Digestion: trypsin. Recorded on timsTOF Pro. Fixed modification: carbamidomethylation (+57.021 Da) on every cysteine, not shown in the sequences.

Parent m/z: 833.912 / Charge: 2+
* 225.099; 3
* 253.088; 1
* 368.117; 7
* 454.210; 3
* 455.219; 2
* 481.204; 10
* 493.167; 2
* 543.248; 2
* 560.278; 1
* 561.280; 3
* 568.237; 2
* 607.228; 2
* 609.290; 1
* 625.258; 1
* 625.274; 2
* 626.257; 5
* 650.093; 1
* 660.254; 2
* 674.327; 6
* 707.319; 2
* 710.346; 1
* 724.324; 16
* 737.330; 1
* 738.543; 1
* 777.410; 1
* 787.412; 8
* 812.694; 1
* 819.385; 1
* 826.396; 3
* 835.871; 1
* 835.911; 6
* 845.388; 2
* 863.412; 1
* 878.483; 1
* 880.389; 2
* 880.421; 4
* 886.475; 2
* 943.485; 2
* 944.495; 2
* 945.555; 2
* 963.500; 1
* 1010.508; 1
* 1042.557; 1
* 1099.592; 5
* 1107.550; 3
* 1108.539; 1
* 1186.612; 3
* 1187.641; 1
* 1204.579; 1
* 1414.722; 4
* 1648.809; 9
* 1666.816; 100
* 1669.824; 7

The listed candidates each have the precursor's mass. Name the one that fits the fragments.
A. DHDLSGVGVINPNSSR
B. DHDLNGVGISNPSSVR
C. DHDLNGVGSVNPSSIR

Option A: DHDLSGVGVINPNSSR.

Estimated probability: 99%
Peak annotations: 225.099 a2 | 368.117 b3 | 481.204 b4 | 543.248 y5-NH3 | 560.278 y5 | 568.237 b5 | 625.258 b6 | 674.327 y6 | 724.324 b7 | 787.412 y7 | 880.421 b9 | 886.475 y8 | 943.485 y9 | 944.495 y9 13C | 1042.557 y10 | 1099.592 y11 | 1107.550 b11 | 1186.612 y12 | 1204.579 b12 | 1414.722 y14 | 1666.816 prec